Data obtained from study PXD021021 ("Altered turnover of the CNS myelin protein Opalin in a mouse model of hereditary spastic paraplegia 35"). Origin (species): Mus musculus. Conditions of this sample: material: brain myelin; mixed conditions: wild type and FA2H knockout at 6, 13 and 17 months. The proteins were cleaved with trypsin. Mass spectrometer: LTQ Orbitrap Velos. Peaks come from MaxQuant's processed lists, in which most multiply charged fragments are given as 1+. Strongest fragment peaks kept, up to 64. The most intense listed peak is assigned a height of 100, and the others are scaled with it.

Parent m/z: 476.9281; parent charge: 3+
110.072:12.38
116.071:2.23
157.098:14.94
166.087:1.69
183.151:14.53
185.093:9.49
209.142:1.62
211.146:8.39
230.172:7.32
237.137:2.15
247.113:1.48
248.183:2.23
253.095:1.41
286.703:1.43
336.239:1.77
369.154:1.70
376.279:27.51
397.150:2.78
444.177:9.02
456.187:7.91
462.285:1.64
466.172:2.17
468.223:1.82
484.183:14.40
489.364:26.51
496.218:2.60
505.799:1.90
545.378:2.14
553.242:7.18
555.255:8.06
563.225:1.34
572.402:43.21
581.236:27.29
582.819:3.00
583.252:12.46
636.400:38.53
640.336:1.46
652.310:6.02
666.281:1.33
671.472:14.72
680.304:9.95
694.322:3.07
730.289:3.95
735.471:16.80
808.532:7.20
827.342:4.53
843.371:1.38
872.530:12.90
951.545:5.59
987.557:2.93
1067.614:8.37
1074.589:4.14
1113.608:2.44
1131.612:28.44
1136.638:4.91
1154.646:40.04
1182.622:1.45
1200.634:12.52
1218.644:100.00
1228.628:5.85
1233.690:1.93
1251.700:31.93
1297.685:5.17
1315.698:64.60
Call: LPSGSDHVM[Oxidation]LK[TMT6plex] (99%)
Modifications: oxidation on M9 and a TMT 6/10/11-plex tag on K11; Elemental formula: C59[13C]4H106N15[15N]O19S; Theoretical neutral mass: 1427.7645 Da; Mass error: -1.4 ppm; Bonds covered: 10 of 10; Organism: Mus musculus
Fragment annotation: imm H 110.072 | internal PS-CO 157.098 | a2+ 183.151 | internal PS 185.093 | internal HV-CO 209.142 | b2+ 211.146 | intact tag 230.172 | internal HV 237.137 | internal VM[Oxidation] 247.113 | internal DH 253.095 | y1+ 376.279 | internal GSDH 397.150 | internal PSGSD 444.177 | y2+ 489.364 | y3-CH4SO+ 572.402 | internal PSGSDH 581.236 | y3+ 636.400 | y4-CH4SO+ 671.472 | b7+ 694.322 | y4+ 735.471 | y5-CH4SO+ 808.532 | y5+ 872.530 | y6+ 987.557 | y8-CH4SO+ 1067.614 | y7+ 1074.589 | y8-H2O+ 1113.608 | y8+ 1131.612 | y9-CH4SO+ 1154.646 | y9-H2O+ 1200.634 | y9+ 1218.644 | y10-CH4SO+ 1251.700 | y10-H2O+ 1297.685 | y10+ 1315.698